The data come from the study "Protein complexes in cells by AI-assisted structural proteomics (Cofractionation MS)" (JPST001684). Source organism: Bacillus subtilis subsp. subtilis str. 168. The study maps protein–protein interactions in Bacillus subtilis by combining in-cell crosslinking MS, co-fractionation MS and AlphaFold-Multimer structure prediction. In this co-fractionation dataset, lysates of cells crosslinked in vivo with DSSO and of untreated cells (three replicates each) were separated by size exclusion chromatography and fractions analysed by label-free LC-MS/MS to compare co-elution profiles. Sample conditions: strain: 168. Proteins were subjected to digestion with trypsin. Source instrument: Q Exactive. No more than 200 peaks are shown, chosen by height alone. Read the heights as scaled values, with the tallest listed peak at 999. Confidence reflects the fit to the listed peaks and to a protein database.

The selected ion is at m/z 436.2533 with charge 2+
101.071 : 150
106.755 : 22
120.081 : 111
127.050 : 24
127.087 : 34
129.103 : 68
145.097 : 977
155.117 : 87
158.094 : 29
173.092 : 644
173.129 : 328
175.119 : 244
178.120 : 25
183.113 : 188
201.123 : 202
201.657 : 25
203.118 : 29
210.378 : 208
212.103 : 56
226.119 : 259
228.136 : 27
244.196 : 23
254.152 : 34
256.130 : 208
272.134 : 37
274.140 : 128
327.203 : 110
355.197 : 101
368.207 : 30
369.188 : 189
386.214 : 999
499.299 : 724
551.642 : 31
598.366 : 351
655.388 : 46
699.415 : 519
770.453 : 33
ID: TATVIPNR
Conf.: 99%
PTMs: none
Theoretical neutral mass: 870.4923 Da
Share of listed intensity explained: 82%
Backbone bonds with an ion: 6 of 7
Protein match: DNA-directed RNA polymerase subunit beta (rpoB, P37870)
Protein positions: 159-166
Measured neutral mass: 870.492 Da
Order taken from the database: P6-N7
Fragment matches:
386.214: y3
145.097: a2
499.299: y4
173.092: b2
699.415: y6
598.366: y5
173.129: int(TV-CO)
175.119: y1
256.130: b3-H2O
201.123: int(TV)
369.188: y3-NH3
183.113: int(TV-H2O)
274.140: b3
355.197: b4-H2O
212.103: int(PN)
272.134: y2-NH3
770.453: y7
368.207: y3-H2O
158.094: y1-NH3